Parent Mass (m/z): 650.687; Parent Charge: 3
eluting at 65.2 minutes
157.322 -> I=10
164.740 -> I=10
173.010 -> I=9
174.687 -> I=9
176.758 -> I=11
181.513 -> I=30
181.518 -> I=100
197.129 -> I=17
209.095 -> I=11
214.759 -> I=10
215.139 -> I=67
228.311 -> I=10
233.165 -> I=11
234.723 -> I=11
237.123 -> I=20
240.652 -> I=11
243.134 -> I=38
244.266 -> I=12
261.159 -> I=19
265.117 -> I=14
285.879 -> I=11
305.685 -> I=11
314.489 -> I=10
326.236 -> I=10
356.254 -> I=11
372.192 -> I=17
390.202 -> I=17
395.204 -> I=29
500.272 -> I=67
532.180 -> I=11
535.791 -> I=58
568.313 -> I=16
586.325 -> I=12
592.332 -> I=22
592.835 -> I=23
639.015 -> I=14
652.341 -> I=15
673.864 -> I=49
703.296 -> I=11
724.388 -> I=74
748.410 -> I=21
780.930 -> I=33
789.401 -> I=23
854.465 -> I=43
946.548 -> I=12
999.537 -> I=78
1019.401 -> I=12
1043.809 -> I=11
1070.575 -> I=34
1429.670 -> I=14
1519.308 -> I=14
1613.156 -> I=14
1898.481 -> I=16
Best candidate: EIFLTYIAPIHYNSIR
Assignment confidence: almost certain
Modified residues: none
Monoisotopic mass: 1949.0411 Da
Explained intensity: 62%
Bonds covered: 9 of 15
Protein match: OTU domain-containing protein (CHLRE_09g392250v5, A0A2K3DDE7)
Position in protein: 407-422
Species: Chlamydomonas reinhardtii
Measured neutral mass: 1949.039 Da
Order not fixed by the main ion series: E1-I2, P9-I10, Y12-R16
Ions assigned:
m/z 215.139: a2
m/z 233.165: internal IF-CO
m/z 237.123: internal TY-CO
m/z 243.134: b2
m/z 261.159: internal IF
m/z 265.117: internal TY
m/z 372.192: b3-H2O
m/z 390.202: b3
m/z 395.204: y6(2+)
m/z 500.272: y8(2+)
m/z 535.791: y9(2+)
m/z 586.325: b5-H2O
m/z 592.332: y10(2+)
m/z 592.835: y10(2+) isotope
m/z 652.341: y5
m/z 673.864: y11(2+)
m/z 724.388: y12(2+)
m/z 780.930: y13(2+)
m/z 789.401: y6
m/z 854.465: y14(2+)
m/z 999.537: y8
m/z 1070.575: y9

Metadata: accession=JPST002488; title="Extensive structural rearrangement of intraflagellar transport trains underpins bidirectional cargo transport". Taxon: Chlamydomonas reinhardtii. Peptides were produced with trypsin as the protease. Measured on Orbitrap Eclipse.